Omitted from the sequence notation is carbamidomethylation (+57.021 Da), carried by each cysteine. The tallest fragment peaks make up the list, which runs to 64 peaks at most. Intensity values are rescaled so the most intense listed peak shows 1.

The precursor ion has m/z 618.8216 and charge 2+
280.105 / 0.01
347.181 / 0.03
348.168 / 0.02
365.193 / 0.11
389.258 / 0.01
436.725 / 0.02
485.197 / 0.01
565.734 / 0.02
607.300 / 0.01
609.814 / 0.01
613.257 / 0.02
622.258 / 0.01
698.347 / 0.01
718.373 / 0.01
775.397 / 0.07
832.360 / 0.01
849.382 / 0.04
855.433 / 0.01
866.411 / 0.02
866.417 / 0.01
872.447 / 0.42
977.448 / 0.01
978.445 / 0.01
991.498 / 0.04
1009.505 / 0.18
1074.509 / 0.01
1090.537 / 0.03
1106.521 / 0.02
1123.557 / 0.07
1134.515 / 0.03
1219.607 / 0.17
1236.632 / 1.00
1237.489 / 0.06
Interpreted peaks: y6 at 718.373, y7 +G at 775.397, y8 +P at 872.447, y8++ at 436.725, y9 +H at 1009.505, y10 +N at 1123.557, b3 +INH at 365.193, b8 at 849.382, b9 +Q at 977.448, b10 +L at 1090.537, y8-NH3 at 855.433, y9-H2O at 991.498, y10-NH3 at 1106.521, b3-H2O at 347.181, b3-NH3 at 348.168, b8-NH3 at 832.360, p-H2O++ at 609.814, p at 1236.632, internal-PGSQD at 485.197, internal-PGSQDQ at 613.257, b9 isotope at 978.445
Match: INHPGSQDQLK
Confidence in the match: confident, 99%
Calculated monoisotopic mass: 1235.6258 Da
Error: +2.3 ppm
Explained intensity: 85%
Neutral mass: 1235.629 Da
Order not shown by the fragments: S6-D8

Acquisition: Sample conditions: organism: Oncorhynchus mykiss. Proteins were subjected to digestion with trypsin. Spectra from timsTOF Pro.